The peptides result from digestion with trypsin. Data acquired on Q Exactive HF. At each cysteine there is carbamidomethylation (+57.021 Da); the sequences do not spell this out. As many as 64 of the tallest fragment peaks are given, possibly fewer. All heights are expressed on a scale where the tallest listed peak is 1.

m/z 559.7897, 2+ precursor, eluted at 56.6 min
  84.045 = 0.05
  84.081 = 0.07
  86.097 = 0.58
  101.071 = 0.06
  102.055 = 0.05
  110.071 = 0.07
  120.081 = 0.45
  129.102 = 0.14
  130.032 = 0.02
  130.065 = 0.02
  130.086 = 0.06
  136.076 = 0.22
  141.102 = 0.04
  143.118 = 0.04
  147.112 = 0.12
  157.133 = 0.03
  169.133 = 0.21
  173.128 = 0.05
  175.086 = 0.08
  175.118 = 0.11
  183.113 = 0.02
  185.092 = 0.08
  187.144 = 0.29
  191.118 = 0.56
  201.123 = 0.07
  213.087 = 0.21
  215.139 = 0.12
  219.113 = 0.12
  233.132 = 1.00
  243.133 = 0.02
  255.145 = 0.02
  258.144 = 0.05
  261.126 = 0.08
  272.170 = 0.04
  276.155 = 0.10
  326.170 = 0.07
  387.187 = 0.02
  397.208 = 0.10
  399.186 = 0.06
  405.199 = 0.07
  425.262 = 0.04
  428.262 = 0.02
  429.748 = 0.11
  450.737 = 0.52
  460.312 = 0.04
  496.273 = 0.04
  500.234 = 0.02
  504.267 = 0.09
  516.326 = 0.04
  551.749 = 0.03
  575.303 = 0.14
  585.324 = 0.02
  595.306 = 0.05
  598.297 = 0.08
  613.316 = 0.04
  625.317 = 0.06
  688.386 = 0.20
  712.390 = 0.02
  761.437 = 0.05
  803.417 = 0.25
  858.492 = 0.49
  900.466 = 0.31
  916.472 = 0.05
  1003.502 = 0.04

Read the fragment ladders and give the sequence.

A neutral mass of 1117.565 Da follows from the precursor at m/z 559.7897 with charge 2+.

y series read C-terminus first; origin at water plus a proton (19.018):
y1 147.112: +128.094 = K
y2 276.155: +129.043 = E
y3 405.199: +129.044 = E
y4 504.267: +99.068 = V
y5 575.303: +71.036 = A
y6 688.386: +113.083 = L/I
y7 803.417: +115.031 = D
y8 900.466: +97.049 = P
From the last y ion to the intact peptide (MH+): 218.11 = maybe A + F; order not shown

Combined: [218.11 Da]PDLAVEEK. These steps give only the mass of each gap. L = Leu or Ile.

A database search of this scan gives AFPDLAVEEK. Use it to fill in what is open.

- AF: calculated 218.106, observed 218.11
Calculated mass 1117.566 Da; observed 1117.565 Da.

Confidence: 0.99
Assigned peaks: imm. L/I at 86.097 | a2 at 191.118 | y8^2 at 450.737 | imm. F at 120.081 | y8 at 900.466 | y7 at 803.417 | internal-PD at 213.087 | y6 at 688.386 | y1-H2O at 129.102 | y5 at 575.303 | y1 at 147.112 | b2 at 219.113 | y2 at 276.155 | internal-PDLA at 397.208 | y4 at 504.267 | internal-PD-CO at 185.092 | internal-PDL at 326.170 | y3 at 405.199 | imm. K-NH3 at 84.081 | internal-PDLAVE at 625.317 | y1-NH3 at 130.086 | y2-H2O at 258.144 | imm. E-H2O at 84.045 | imm. E at 102.055 | internal-PDLAV at 496.273 | y3-H2O at 387.187